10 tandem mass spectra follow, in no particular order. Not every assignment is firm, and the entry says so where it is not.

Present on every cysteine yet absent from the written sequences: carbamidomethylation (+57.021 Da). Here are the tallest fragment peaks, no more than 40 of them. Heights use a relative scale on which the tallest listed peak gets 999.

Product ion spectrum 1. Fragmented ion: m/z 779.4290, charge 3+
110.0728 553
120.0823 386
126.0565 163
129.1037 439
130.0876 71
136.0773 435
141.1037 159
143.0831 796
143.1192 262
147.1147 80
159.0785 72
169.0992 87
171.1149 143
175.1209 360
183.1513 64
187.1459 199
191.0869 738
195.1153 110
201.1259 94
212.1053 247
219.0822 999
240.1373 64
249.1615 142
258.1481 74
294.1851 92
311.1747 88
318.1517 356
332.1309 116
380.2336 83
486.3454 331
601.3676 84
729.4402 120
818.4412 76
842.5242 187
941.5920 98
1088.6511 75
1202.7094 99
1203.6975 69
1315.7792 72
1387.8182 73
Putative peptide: VTGVLHM(ox)GHALN(deam)FVLQDVLVR at M+1
Assignment confidence: tentative, 60%
Lower-ranked matches: VTGVLHM(ox)GHALNFVLQDVLVR at M+2 - speculative, 30%
Deamidation and a 13C precursor both add about 1 Da.
Marked peaks for the leading candidate: 110.0728 [Imm-H], 120.0823 [Imm-F], 175.1209 [y1], 201.1259 [b2], 240.1373 [b3-H2O], 258.1481 [b3], 486.3454 [y4], 601.3676 [y5], 729.4402 [y6], 842.5242 [y7], 941.5920 [y8], 1088.6511 [y9], 1203.6975 [y10], 1387.8182 [y12]

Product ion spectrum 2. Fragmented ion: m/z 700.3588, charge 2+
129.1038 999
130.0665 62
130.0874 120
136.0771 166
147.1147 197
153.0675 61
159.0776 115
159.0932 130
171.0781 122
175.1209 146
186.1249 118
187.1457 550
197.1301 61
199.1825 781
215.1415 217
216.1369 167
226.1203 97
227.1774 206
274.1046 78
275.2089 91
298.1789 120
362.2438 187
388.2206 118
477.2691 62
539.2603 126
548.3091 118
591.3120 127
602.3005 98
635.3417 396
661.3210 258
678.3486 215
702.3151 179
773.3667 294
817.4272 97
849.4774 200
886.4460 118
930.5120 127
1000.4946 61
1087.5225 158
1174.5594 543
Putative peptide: no reliable match

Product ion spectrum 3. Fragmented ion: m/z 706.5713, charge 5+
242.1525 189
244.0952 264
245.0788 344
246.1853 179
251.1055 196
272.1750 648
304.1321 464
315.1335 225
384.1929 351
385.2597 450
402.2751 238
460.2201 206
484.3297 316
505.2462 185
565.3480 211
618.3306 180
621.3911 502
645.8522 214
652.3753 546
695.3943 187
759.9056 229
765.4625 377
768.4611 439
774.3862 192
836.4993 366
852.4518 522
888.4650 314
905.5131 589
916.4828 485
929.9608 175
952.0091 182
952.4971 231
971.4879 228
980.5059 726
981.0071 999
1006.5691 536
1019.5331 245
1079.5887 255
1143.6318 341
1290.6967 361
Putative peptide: no reliable match

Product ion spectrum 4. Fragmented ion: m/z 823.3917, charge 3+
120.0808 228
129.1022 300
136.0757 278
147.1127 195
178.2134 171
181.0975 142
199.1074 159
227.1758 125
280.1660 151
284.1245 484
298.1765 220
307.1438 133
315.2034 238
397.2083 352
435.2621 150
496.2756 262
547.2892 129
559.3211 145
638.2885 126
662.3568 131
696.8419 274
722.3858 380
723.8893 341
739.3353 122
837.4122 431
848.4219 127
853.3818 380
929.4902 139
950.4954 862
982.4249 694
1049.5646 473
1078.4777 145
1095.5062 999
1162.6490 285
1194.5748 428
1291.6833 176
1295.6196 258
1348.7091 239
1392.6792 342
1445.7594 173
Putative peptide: not identified

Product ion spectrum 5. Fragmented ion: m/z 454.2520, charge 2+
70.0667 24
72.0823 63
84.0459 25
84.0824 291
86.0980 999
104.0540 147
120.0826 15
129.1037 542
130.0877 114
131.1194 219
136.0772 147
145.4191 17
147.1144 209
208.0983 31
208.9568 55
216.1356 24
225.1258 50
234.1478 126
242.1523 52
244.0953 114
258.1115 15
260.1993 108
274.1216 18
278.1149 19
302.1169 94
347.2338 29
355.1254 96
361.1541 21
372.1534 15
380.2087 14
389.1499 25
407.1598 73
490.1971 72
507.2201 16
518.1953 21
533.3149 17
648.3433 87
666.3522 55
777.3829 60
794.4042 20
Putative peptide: KMN(deam)VSLSK
Assignment confidence: firm, 98%
Marked peaks: 72.0823 [Imm-V], 84.0824 [Imm-K-NH3], 86.0980 [Imm-L/I], 104.0540 [Imm-M], 129.1037 [y1-H2O], 130.0877 [y1-NH3], 147.1144 [y1], 216.1356 [y2-H2O], 234.1478 [y2], 347.2338 [y3]

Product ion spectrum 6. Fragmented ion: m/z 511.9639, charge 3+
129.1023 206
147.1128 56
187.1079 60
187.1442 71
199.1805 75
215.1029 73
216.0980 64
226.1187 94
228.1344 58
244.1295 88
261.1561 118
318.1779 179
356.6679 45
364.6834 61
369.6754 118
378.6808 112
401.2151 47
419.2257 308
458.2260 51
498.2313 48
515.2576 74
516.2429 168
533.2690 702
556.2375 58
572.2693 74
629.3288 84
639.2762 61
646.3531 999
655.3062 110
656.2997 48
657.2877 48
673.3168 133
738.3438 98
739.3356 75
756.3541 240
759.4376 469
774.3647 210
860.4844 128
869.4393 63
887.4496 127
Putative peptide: no reliable match

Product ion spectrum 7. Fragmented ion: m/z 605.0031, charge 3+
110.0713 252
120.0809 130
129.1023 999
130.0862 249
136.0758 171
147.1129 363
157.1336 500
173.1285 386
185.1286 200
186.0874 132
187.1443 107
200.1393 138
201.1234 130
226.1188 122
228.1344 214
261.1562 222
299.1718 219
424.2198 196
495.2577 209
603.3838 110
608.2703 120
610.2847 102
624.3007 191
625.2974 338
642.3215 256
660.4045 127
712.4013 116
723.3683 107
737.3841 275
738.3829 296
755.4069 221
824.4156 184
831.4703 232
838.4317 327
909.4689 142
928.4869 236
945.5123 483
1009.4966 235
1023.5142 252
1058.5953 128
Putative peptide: unassigned

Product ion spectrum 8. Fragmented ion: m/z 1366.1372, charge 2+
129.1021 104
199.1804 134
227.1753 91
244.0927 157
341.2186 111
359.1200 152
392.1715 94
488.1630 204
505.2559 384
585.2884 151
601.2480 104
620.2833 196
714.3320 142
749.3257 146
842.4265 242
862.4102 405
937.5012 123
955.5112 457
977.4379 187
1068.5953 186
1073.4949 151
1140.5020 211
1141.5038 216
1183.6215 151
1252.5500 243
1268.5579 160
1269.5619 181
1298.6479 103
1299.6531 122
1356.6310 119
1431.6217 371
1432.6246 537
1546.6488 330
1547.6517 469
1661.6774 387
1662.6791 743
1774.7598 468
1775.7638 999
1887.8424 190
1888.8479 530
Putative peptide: IINEDEKIIDDYQYDIEDLCGR at M+2
Assignment confidence: firm, 98%
Marked peaks: 199.1804 [a2], 227.1753 [b2], 244.0927 [int NE], 341.2186 [b3], 359.1200 [int NED], 392.1715 [y3], 488.1630 [int NEDE], 505.2559 [y4], 585.2884 [b5], 620.2833 [y5], 714.3320 [b6], 749.3257 [y6], 842.4265 [b7], 862.4102 [y7], 937.5012 [b8-H2O], 955.5112 [b8], 977.4379 [y8], 1068.5953 [b9], 1140.5020 [y9], 1141.5038 [y9 M+1], 1183.6215 [b10], 1268.5579 [y10], 1269.5619 [b21-NH3(2+)], 1298.6479 [b11], 1299.6531 [b11 M+1], 1356.6310 [precursor-NH3(2+)], 1431.6217 [y11], 1432.6246 [y11 M+1], 1546.6488 [y12], 1547.6517 [y12 M+1], 1661.6774 [y13], 1662.6791 [y13 M+1], 1774.7598 [y14], 1775.7638 [y14 M+1], 1887.8424 [y15], 1888.8479 [y15 M+1]

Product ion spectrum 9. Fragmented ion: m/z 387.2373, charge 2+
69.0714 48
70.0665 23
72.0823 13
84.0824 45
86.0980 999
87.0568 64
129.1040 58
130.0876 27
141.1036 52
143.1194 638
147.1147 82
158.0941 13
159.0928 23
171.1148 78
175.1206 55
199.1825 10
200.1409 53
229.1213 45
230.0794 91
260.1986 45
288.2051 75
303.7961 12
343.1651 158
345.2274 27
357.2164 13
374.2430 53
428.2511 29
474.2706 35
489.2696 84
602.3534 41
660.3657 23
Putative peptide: unassigned

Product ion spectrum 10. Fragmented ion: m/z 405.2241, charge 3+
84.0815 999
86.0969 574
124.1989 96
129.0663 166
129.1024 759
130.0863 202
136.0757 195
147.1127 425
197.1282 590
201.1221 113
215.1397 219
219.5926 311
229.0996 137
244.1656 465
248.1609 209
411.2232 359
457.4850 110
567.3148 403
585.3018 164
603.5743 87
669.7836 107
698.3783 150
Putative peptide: not identified

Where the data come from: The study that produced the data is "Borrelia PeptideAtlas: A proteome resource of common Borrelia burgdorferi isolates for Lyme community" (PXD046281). Derived from Borreliella burgdorferi. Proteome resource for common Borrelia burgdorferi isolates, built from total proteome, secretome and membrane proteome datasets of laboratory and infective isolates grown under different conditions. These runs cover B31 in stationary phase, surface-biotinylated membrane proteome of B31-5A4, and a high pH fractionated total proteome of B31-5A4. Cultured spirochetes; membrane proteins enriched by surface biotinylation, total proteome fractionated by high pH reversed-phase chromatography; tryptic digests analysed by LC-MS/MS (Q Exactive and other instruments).